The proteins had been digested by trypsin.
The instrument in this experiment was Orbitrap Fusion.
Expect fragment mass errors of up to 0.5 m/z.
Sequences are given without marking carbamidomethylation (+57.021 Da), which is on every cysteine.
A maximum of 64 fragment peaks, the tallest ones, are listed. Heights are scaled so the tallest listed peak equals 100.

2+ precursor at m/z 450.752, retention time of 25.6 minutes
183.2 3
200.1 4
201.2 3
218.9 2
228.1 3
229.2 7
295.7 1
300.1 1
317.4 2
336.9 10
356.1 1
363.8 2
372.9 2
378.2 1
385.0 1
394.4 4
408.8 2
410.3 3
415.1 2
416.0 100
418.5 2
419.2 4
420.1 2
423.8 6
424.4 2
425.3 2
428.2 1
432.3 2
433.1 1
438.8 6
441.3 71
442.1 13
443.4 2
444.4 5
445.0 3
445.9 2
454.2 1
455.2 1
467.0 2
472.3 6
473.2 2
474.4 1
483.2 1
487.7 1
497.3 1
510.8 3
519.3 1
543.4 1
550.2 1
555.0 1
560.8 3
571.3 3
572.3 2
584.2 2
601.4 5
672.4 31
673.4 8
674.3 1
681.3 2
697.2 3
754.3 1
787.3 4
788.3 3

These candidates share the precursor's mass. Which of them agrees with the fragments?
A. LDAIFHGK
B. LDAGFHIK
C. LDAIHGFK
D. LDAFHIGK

D. The counts of b and y ions that match are 9 for A, 8 for B, 9 for C and 13 for D.

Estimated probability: 99%
Fragment assignments:
  601.4 y5
  672.4 y6
  336.9 y6(2+)
  787.3 y7
  229.2 b2
  697.2 b6
  419.2 a4
  441.3 parent-H2O(2+)
  673.4 y6 M+1